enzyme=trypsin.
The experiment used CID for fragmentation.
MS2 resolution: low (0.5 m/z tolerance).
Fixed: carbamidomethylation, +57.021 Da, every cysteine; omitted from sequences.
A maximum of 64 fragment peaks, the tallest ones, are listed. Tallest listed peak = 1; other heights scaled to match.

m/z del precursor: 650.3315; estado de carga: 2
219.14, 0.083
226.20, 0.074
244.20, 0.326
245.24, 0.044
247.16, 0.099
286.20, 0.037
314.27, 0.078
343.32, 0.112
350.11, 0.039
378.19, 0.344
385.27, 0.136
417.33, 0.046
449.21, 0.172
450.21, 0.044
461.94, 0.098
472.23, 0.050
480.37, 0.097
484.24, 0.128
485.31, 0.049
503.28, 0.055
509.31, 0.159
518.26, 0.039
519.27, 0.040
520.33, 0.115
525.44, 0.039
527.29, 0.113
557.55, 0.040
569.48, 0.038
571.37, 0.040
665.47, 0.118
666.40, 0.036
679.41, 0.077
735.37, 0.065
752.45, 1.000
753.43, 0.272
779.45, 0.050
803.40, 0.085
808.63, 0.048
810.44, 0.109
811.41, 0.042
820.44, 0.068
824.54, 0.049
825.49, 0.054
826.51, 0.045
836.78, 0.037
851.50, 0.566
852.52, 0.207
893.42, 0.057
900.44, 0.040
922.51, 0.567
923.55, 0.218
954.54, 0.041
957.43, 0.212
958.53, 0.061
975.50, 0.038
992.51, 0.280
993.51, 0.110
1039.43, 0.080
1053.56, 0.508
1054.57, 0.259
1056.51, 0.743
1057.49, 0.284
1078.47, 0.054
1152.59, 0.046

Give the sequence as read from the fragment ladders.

Precursor m/z 650.3315, charge 2+, neutral mass 1298.648 Da.

Series: y; read from: C-terminus; start: water plus a proton (19.018):
y2 244.20: +225.18 = perhaps K/Q + P (order unknown)
y3 343.32: +99.12 = V
y4 480.37: +137.05 = H
y6 665.47: +185.10 = perhaps A + N, or G + K/Q (order unknown)
y7 752.45: +86.98 = S
y8 851.50: +99.05 = V
y9 922.51: +71.01 = A
y10 1053.56: +131.05 = M
y11 1152.59: +99.03 = V
The whole peptide (MH+) lies 147.07 above the last y ion, matching a mass that would fit F, or M(+15.99)

Beginning at a proton (1.007), read the b ions from the N-terminus:
b2 247.16: +246.15 = perhaps D + M, or F + V, or M(+15.99) + V (order unknown)
b3 378.19: +131.03 = M
b4 449.21: +71.02 = A
b(n) 820.44: +371.23 = a gap (residues unknown)
b(n) 957.43: +136.99 = H
b(n) 1056.51: +99.08 = V
Between the last b ion and the whole peptide (MH+ - H2O): 225.14 = perhaps K/Q + P (order unknown)

Sequence with mass gaps: <gap 147.07>VMAVS<gap 185.10>HV<gap 225.18>.

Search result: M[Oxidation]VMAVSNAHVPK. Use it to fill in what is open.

The gap of 147.07 is M[Oxidation], calculated 147.035.
The gap of 185.10 is NA, calculated 185.080.
The gap of 225.18 is PK, calculated 225.148.
The whole peptide comes to 1298.648 Da, against 1298.648 measured.

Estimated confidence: 0.99
Assignments: 244.20 [y2 +PK] | 343.32 [y3 +V] | 480.37 [y4 +H] | 665.47 [y6 +NA] | 752.45 [y7 +S] | 851.50 [y8 +V] | 922.51 [y9 +A] | 461.94 [y9^2+] | 1053.56 [y10 +M] | 527.29 [y10^2+] | 1152.59 [y11 +V] | 247.16 [b2 +M[Oxidation]V] | 378.19 [b3 +M] | 449.21 [b4 +A] | 820.44 [b8] | 957.43 [b9 +H] | 1056.51 [b10 +V] | 226.20 [y2-H2O] | 735.37 [y7-NH3] | 803.40 [b8-NH3] | 1039.43 [b10-NH3] | 219.14 [a2] | 350.11 [a3] | 520.33 [a5] | 450.21 [b4 M+1] | 666.40 [y6 M+1] | 753.43 [y7 M+1] | 852.52 [y8 M+1] | 923.55 [y9 M+1] | 958.53 [b9 M+1] | 1054.57 [y10 M+1] | 1057.49 [b10 M+1]